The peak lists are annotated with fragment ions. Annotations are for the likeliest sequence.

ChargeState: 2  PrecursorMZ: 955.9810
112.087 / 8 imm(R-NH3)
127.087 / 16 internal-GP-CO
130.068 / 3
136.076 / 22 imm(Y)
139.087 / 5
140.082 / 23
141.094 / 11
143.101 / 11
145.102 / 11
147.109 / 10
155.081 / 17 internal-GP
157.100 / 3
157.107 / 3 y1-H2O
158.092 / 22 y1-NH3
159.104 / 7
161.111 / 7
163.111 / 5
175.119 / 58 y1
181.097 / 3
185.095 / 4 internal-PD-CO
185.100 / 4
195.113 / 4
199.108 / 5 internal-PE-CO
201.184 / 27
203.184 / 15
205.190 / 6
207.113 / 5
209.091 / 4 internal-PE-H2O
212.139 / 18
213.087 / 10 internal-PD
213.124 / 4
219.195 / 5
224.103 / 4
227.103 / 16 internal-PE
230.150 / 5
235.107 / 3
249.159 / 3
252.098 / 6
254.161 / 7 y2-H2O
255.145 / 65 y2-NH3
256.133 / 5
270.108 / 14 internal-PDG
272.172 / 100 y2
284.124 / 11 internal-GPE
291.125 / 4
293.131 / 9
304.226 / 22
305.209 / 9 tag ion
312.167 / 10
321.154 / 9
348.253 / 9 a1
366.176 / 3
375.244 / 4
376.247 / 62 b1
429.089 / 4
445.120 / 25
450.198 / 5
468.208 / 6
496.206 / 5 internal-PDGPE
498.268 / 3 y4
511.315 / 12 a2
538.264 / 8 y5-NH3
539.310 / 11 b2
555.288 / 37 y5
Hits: {"[iTRAQ8plex]-AYLSSGGGFPDGPEPR": "90%"}
Theoretical neutral mass: 1909.9477 Da
Intensity explained: 63%
Backbone bonds with an ion: 6 of 15
Neutral mass: 1909.947 Da
Order not shown by the fragments: L3-D11, P13-E14

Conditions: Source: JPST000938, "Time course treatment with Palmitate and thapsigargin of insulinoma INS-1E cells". Sample: Rattus rattus. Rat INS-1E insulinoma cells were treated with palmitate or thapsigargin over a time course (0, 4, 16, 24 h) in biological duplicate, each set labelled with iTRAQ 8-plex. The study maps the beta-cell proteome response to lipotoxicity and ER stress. Peptides were produced with trypsin as the protease. Acquired on LTQ Orbitrap Velos with HCD.